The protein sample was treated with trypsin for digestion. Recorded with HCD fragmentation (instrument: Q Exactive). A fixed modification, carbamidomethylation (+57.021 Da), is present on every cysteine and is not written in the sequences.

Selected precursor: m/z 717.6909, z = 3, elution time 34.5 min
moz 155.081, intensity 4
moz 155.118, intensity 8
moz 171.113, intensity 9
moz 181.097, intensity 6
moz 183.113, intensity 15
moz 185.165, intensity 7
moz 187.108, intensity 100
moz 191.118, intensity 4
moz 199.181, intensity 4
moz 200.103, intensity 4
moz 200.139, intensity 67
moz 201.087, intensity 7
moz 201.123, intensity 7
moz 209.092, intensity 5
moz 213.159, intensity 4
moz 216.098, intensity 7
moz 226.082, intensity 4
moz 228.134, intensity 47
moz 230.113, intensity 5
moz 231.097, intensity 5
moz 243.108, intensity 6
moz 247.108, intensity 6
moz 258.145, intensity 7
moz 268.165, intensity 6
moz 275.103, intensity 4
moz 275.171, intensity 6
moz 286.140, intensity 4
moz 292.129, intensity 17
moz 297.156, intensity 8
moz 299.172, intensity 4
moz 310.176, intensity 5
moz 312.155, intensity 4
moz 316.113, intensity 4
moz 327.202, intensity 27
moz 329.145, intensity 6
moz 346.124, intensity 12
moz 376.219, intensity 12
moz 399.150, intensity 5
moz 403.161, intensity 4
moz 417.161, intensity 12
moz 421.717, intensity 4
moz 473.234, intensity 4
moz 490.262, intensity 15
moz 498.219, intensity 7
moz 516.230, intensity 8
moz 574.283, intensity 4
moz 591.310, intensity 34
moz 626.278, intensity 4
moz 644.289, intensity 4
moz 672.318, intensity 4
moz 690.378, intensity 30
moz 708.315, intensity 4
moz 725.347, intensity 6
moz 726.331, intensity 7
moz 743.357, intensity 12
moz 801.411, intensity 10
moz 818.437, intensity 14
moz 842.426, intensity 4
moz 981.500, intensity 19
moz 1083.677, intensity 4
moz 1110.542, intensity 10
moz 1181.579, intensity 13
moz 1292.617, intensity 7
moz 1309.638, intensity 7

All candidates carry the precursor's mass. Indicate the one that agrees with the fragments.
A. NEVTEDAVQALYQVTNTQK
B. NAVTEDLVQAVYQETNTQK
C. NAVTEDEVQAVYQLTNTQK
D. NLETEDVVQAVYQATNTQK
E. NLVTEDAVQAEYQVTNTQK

E
Per candidate, the matched b and y ions number 7 for A, 9 for B, 4 for C, 5 for D and 15 for E.

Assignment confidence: high
Ions assigned:
| m/z | ion |
|---|---|
| 200.139 | a2 |
| 228.134 | b2 |
| 591.310 | y5 |
| 690.378 | y6 |
| 327.202 | b3 |
| 981.500 | y8 |
| 292.129 | int. YQ |
| 183.113 | int. VT-H2O |
| 490.262 | y4 |
| 818.437 | y7 |
| 1181.579 | y10 |
| 376.219 | y3 |
| 743.357 | b7 |
| 346.124 | int. TED |
| 417.161 | int. TEDA |
| 1110.542 | y9 |
| 801.411 | y7-NH3 |
| 171.113 | int. AV |
| 185.165 | int. LV-CO |
| 726.331 | b7-NH3 |
| 1292.617 | y11-NH3 |
| 258.145 | y2-NH3 |
| 216.098 | int. TN |
| 1309.638 | y11 |
| 201.123 | int. VT |
| 201.087 | int. AE |
| 725.347 | b7-H2O |
| 275.171 | y2 |
| 329.145 | int. QAE |
| 231.097 | int. TE |
| 310.176 | b3-NH3 |
| 230.113 | int. TQ |
| 574.283 | y5-NH3 |
| 286.140 | int. DAV |
| 200.103 | int. QA |
| 672.318 | b6 |
| 842.426 | b8 |
| 473.234 | y4-NH3 |
| 213.159 | int. LV |
| 316.113 | int. EDA |
| 299.172 | int. AVQ |